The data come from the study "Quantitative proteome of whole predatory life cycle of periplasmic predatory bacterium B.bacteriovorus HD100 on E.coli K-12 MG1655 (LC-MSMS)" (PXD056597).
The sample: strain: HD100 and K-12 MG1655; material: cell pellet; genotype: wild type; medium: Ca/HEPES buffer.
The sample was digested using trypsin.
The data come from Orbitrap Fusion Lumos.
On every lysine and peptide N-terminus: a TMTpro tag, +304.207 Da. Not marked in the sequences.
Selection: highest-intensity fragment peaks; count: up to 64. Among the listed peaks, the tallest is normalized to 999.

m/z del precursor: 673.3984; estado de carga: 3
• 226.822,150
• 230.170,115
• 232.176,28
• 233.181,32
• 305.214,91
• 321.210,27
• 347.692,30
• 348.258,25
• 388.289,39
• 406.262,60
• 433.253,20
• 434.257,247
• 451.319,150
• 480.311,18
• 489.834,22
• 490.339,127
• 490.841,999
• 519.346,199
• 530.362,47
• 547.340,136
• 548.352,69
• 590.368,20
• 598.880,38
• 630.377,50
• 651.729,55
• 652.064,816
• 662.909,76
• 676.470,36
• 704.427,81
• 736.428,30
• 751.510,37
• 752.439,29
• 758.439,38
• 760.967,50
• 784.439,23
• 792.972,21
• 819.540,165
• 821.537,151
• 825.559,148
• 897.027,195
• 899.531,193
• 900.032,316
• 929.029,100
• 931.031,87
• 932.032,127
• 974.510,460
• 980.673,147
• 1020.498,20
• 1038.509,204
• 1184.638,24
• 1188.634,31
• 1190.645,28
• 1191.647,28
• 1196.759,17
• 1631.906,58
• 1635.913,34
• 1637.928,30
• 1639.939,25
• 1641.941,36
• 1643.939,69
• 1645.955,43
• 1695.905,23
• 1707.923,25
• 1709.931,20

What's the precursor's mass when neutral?
With 1.00728 as the proton mass, (m/z − 1.00728) × 3 = 2017.173 Da.

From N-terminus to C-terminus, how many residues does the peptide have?
10 residues in total.

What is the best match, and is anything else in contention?
EIM[Oxidation]GATDPKK (prob. 0.99)

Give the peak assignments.
451.319 y1, 980.673 y3, 490.841 y3²⁺, 548.352 y4²⁺, 1196.759 y5, 598.880 y5²⁺, 662.909 y7²⁺, 736.428 y8²⁺, 792.972 y9²⁺, 434.257 b1, 547.340 b2, 1038.509 b7, 784.439 b9²⁺, 590.368 y5-NH3²⁺, 704.427 y8-CH4SO²⁺, 760.967 y9-CH4SO²⁺, 630.377 b3-CH4SO, 758.439 b5-CH4SO, 974.510 b7-CH4SO, 1020.498 b7-H2O, 406.262 a1, 519.346 a2, 652.064 p-CH4SO³⁺, 305.214 intact tag

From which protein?
Nucleoside diphosphate kinase (ndk, Q6MGU4), residues 88 to 97.

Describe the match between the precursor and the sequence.
Referenced to the computed m/z of 673.3973, the error is +1.7 ppm.

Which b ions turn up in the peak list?
b1, b2, b7 and b9.

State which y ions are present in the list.
y1, y3, y4, y5, y7, y8 and y9.